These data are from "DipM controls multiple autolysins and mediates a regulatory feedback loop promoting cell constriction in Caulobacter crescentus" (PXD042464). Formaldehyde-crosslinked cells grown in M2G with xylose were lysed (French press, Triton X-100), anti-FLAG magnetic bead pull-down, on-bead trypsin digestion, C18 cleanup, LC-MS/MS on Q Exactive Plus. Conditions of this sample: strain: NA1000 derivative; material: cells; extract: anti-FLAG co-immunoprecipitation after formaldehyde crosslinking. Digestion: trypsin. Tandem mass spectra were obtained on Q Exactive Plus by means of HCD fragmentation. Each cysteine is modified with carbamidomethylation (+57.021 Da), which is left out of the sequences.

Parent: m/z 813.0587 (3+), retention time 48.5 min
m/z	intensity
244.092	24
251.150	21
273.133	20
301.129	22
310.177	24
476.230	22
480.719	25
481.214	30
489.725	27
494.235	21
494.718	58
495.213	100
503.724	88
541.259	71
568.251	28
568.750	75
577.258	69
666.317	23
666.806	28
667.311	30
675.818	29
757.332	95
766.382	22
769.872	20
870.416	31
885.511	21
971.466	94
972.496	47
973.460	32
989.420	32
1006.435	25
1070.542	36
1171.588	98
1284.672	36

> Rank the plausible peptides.
QDIHPDYHFITVTLTDGSSYK, confident, 99%

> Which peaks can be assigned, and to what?
310.177: y2, 541.259: y5, 757.332: y7, 870.416: y8, 971.466: y9, 1070.542: y10, 1171.588: y11, 1284.672: y12, 244.092: b2, 494.235: b4, 1006.435: b8, 503.724: b8++, 577.258: b9++, 476.230: b4-H2O, 989.420: b8-NH3, 494.718: b8-H2O++, 495.213: b8-NH3++, 568.251: b9-H2O++, 568.750: b9-NH3++, 675.818: b11-NH3++, 251.150: int(IH), 273.133: int(YH-CO), 301.129: int(YH)

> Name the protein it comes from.
Large ribosomal subunit protein bL31 (rpmE, B8H4M5), residues 3 to 23.

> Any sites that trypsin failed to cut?
It has none.

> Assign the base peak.
The ion b8-NH3++ accounts for m/z 495.213: the first 8 residues (QDIHPDYH), charge 2+ after loss of ammonia.